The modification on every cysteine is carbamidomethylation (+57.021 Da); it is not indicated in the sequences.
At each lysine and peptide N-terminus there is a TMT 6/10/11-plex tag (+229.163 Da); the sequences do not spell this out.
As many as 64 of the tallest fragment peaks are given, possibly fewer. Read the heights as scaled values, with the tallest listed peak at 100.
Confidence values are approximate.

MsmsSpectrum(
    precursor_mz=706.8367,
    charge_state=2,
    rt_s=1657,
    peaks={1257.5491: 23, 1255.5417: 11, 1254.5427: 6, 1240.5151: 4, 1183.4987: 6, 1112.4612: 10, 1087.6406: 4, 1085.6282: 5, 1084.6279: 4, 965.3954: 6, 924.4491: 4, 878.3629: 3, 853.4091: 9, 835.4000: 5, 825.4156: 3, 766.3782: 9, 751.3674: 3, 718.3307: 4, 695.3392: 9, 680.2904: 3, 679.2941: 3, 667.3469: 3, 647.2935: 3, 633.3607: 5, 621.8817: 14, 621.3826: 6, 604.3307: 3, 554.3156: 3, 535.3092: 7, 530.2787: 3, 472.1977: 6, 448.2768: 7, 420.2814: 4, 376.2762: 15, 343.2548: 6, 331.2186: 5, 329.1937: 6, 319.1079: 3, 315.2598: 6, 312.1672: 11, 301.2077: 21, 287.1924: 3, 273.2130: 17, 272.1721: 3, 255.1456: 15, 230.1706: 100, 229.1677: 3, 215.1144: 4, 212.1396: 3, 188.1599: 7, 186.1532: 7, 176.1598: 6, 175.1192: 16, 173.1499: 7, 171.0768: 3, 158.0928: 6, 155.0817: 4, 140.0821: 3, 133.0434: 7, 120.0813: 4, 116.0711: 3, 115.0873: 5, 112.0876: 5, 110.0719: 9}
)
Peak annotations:
175.1192	y1 +R
272.1721	y2 +P
329.1937	y3 +G
647.2935	y6 +SAC
718.3307	y7 +A
878.3629	y8 +C
965.3954	y9 +S
1112.4612	y10 +F
301.2077	b1 +A
448.2768	b2 +F
535.3092	b3 +S
695.3392	b4 +C
766.3782	b5 +A
853.4091	b6 +S
924.4491	b7 +A
158.0928	y1-NH3
255.1456	y2-NH3
312.1672	y3-NH3
472.1977	y4-NH3
835.4000	b6-H2O
273.2130	a1
420.2814	a2
667.3469	a4
825.4156	a6
319.1079	internal SCA
112.0876	immonium R-NH3
120.0813	immonium F
133.0434	immonium C(cam)
230.1706	whole tag
Best match: AFSCASACGPR, probability 0.99
Intensity explained: 60%
Bond coverage: 10 of 10

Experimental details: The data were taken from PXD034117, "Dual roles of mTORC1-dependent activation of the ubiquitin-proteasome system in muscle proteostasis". The sample material stems from Mus musculus. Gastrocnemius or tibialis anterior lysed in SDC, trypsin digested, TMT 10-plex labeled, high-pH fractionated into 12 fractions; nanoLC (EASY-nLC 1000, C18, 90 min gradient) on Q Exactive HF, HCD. Sample details: material: skeletal muscle. The digestion used trypsin. The instrument in this experiment was Q Exactive HF.